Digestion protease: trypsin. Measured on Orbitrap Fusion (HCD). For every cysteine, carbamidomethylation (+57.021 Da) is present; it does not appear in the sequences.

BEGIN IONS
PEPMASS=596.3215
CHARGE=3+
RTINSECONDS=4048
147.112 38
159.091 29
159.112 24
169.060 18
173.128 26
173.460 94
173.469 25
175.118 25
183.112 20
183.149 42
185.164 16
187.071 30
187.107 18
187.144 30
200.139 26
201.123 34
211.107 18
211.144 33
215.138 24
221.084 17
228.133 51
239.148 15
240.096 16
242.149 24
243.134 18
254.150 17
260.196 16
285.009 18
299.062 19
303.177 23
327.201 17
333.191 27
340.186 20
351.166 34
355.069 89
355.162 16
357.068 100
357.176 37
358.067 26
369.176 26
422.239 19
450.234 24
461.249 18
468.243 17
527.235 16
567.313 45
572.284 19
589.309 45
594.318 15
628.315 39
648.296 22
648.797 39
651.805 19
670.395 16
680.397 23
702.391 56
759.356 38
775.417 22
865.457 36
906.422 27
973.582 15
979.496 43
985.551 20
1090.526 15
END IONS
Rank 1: VQEPIIQNYIQQWK
Reliability: very strong, 99%
Theoretical neutral mass: 1785.9414 Da; Precursor mass error: +0.7 ppm; Matched intensity: 31%; Cleavages seen: 11 of 13; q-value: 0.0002; Residues the ladder does not order: V1-Q2, P4-I5
Peak labels: 147.112 y1 +K, 333.191 y2 +W, 461.249 y3 +Q, 589.309 y4 +Q, 702.391 y5 +I, 865.457 y6 +Y, 979.496 y7 +N, 228.133 b2 +VQ, 357.176 b3 +E, 567.313 b5 +PI, 680.397 b6 +I, 572.284 y4-NH3, 1090.526 y8-NH3, 211.107 b2-NH3, 200.139 a2, 340.186 int EPI, 355.162 int QEP, 468.243 int QEPI, 159.091 imm. W